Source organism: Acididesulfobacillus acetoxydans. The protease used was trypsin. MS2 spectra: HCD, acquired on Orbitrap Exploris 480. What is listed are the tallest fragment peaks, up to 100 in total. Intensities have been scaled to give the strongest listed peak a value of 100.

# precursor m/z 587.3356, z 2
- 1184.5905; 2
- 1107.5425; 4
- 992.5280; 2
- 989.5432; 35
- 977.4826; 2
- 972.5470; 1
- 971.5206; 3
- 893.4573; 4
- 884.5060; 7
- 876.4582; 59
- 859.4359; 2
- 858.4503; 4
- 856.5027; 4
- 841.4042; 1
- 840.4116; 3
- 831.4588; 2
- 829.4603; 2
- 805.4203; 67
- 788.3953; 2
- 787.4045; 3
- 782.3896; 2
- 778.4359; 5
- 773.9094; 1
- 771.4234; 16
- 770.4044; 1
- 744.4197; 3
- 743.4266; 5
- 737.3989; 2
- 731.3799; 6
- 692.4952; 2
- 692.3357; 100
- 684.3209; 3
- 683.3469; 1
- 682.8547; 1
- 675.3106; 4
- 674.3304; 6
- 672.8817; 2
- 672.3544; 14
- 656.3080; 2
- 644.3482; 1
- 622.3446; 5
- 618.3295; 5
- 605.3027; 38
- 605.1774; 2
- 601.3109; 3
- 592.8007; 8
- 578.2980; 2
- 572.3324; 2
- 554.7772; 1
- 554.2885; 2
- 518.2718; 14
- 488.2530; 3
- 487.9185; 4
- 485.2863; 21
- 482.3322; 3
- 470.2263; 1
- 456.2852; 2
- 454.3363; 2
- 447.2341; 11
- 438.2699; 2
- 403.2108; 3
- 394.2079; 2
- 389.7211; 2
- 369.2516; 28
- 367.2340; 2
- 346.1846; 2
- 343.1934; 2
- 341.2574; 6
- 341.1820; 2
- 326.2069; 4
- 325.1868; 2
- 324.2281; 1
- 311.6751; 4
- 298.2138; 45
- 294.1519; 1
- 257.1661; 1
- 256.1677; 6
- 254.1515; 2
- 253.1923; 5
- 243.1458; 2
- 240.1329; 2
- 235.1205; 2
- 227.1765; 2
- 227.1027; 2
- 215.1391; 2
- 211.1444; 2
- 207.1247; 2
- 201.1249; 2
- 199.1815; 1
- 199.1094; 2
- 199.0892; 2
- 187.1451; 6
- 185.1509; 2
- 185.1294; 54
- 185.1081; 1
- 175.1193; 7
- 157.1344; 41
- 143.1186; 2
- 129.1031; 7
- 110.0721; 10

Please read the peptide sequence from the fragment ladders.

Converting the precursor at m/z 587.3356 (2+) to neutral mass gives 1172.657 Da.

y ions read from the C-terminal end; the starting point is water plus a proton (19.018):
y1 175.1193: +156.1015 = R
y3 346.1846: +171.0653 = a mass that would fit G + N
y4 447.2341: +101.0495 = T
y5 518.2718: +71.0377 = A
y6 605.3027: +87.0309 = S
y7 692.3357: +87.0330 = S
y8 805.4203: +113.0846 = L/I
y9 876.4582: +71.0379 = A
y10 989.5432: +113.0850 = L/I
The whole peptide (MH+) lies 184.12 above the last y ion, matching a mass that would fit A + L/I

The b-ion series, read from the N-terminus, with a start of 1.007 (one proton):
b2 185.1294: +184.1221 = a mass that would fit A + L/I
b3 298.2138: +113.0844 = L/I
b4 369.2516: +71.0378 = A
b5 482.3322: +113.0806 = L/I

What the steps support is <gap 184.1221>LALSSAT<gap 171.0653>R; they leave the rest open. Mass does not tell L from I, so L stands for either.

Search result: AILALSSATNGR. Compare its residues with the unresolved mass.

184.1221 = AI (calculated 184.121)
171.0653 = NG (calculated 171.064)
Total: 1172.651 Da calculated, 1172.657 Da from the precursor.

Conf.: secure, 99%
Peak assignments: 175.1193 (y1), 346.1846 (y3), 447.2341 (y4), 518.2718 (y5), 605.3027 (y6), 692.3357 (y7), 805.4203 (y8), 403.2108 (y8^2+), 876.4582 (y9), 989.5432 (y10), 185.1294 (b2), 298.2138 (b3), 369.2516 (b4), 482.3322 (b5), 294.1519 (y6-H2O^2+), 674.3304 (y7-H2O), 675.3106 (y7-NH3), 787.4045 (y8-H2O), 788.3953 (y8-NH3), 394.2079 (y8-H2O^2+), 858.4503 (y9-H2O), 859.4359 (y9-NH3), 157.1344 (a2), 341.2574 (a4), 199.1815 (internal IL-CO), 201.1249 (internal LS), 227.1765 (internal IL)
Apparently also in the isolation window: ERIMAAVLPEKDVDGVHPVNR, charge 4, m/z 587.07; its peaks: 485.2863 (y4), 622.3446 (y5), 672.3544 (b6), 771.4234 (b7), 778.4359 (y7), 884.5060 (b8), 893.4573 (y8), 992.5280 (y9)